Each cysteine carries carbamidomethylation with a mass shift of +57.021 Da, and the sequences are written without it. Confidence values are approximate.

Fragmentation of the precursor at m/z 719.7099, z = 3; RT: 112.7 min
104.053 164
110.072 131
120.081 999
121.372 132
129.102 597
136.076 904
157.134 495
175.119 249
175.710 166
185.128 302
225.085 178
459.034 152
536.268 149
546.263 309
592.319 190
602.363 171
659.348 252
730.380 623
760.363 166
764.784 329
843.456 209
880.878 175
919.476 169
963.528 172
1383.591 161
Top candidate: ALLEQKIEEEMLALQNER (probable, 90%)
Calculated mass: 2156.1147 Da | Bond coverage: 7 of 17 | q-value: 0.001 | From protein: Serine/threonine-protein kinase TAO1 (Taok1, Q5F2E8) | Species: Mus musculus | Order not shown by the fragments: A1-L2, L3-E10, Q15-E17
Fragment assignments:
mz,ion
104.053,imm(M)
157.134,a2
175.119,y1
185.128,b2
546.263,y4
592.319,b10^2+
659.348,y5
730.380,y6
843.456,y7

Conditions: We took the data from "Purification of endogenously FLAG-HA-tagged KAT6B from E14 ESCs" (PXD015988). In terms of species, the sample is from Mus musculus. Sample details: strain: E14 embryonic stem cells; material: nuclear extract; genotype: endogenous N-terminal FLAG-HA-tagged Kat6b; treatment: FLAG affinity purification, bait KAT6B; extract: anti-FLAG pull-down eluate, in-gel trypsin digest. The peptides result from digestion with trypsin. Mass spectrometer Orbitrap Fusion Lumos, fragmentation HCD.